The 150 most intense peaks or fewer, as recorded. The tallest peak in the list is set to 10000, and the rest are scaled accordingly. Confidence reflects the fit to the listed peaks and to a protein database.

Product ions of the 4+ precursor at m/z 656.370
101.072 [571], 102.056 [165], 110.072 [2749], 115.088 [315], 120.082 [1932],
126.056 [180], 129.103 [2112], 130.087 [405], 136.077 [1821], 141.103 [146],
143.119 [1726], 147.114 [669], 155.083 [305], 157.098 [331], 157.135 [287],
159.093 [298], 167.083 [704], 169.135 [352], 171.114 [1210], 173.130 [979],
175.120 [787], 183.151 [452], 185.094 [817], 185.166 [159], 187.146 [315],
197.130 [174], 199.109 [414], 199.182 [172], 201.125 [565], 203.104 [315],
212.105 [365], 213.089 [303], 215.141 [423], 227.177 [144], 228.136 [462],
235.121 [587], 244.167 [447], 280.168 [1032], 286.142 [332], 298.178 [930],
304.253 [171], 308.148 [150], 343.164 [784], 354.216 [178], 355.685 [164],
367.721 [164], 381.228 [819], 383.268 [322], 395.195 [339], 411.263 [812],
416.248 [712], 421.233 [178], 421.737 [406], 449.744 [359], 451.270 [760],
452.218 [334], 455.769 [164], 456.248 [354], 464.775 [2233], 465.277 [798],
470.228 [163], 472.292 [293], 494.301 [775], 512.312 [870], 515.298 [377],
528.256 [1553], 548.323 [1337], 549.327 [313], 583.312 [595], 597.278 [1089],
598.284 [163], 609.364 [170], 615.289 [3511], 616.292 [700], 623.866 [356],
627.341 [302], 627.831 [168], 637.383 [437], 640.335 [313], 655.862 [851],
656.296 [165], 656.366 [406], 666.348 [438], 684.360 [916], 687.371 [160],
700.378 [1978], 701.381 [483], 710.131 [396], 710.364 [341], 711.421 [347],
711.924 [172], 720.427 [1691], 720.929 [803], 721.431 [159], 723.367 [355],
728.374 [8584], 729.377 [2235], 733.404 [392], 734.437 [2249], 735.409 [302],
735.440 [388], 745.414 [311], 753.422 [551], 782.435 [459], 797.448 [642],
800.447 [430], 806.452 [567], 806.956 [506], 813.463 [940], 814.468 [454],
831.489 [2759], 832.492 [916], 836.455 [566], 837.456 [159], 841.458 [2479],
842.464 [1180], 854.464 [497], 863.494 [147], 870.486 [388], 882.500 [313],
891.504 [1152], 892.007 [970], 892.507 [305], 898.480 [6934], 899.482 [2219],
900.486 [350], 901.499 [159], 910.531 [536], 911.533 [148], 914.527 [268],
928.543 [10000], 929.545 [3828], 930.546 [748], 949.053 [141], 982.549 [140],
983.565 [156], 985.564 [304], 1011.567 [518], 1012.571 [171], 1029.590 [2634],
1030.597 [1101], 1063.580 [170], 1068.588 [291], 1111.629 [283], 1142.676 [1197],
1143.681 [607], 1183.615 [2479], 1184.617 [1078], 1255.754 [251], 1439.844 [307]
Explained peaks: imm(Q) = 101.072, imm(H) = 110.072, y1-H2O = 129.103, y1-NH3 = 130.087, int LG-CO = 143.119, y1 = 147.114, int PG = 155.083, int PS-CO = 157.098, int PS-H2O = 167.083, int LG = 171.114, int SL-CO = 173.130, int PS = 185.094, int LT-CO = 187.146, int LT-H2O = 197.130, int TP = 199.109, int LL-CO = 199.182, int SL = 201.125, int DP = 213.089, int LT = 215.141, int LL = 227.177, int GLG = 228.136, int PH = 235.121, int PSL-H2O = 280.168, int LGD = 286.142, int PSL = 298.178, b6²⁺ = 308.148, int GLGD = 343.164, int PGAK = 354.216, b7-H2O²⁺ = 355.685, y7²⁺ = 367.721, y3 = 381.228, int PSLL = 411.263, y8²⁺ = 416.248, b8²⁺ = 421.233, b9²⁺ = 449.744, int PPGAK = 451.270, y9²⁺ = 464.775, y9²⁺+i = 465.277, int PSLLT = 512.312, y10²⁺ = 515.298, b5 = 528.256, int PPPGAK = 548.323, int PPPGAK+i = 549.327, b6-H2O = 597.278, b6-H2O+i = 598.284, int PSLLTP = 609.364, b6 = 615.289, b6+i = 616.292, y6 = 637.383, prec⁴⁺ = 656.366, b14²⁺ = 684.360, a7 = 700.378, a7+i = 701.381, b7-H2O = 710.364, y14-H2O²⁺ = 711.421, y14-H2O²⁺+i = 711.924, y14²⁺ = 720.427, y14²⁺+i = 720.929, y14²⁺+2i = 721.431, b7 = 728.374, b7+i = 729.377, y7 = 734.437, y7+i = 735.440, y16²⁺ = 806.452, y16²⁺+i = 806.956, a8 = 813.463, a8+i = 814.468, y8 = 831.489, y8+i = 832.492, b8 = 841.458, b8+i = 842.464, a9 = 870.486, y18-H2O²⁺ = 882.500, y18²⁺ = 891.504, y18²⁺+i = 892.007, y18²⁺+2i = 892.507, b9 = 898.480, b9+i = 899.482, b9+2i = 900.486, y9 = 928.543, y9+i = 929.545, y9+2i = 930.546, a10 = 983.565, b10 = 1011.567, b10+i = 1012.571, y10 = 1029.590, y10+i = 1030.597, b11 = 1068.588, y11 = 1142.676, y11+i = 1143.681, b12 = 1183.615, b12+i = 1184.617, y12 = 1255.754, y14 = 1439.844
Suggested sequence: RAQGDSLLGLGDPSLLTPPPGAKPHK
ID confidence: 99%
Modified residues: none | Elemental formula: C116H192N34O35 | Intensity explained: 83% | Bonds covered: 17 of 25 | Source protein: Zinc finger protein 629 (ZNF629, Q9UEG4) | Position in protein: 545-570 | Observed mass: 2621.451 Da | Residues the ladder does not order: R1-D5, P13-S14, G21-K23, P24-H25

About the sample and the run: This sample is of Homo sapiens origin. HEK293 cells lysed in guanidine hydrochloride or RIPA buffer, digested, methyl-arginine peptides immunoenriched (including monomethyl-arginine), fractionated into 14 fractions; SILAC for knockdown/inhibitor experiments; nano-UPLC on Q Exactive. Recorded for this sample: strain: HEK293; material: cells; fraction: 04. Digest: trypsin. Fragmentation used: HCD.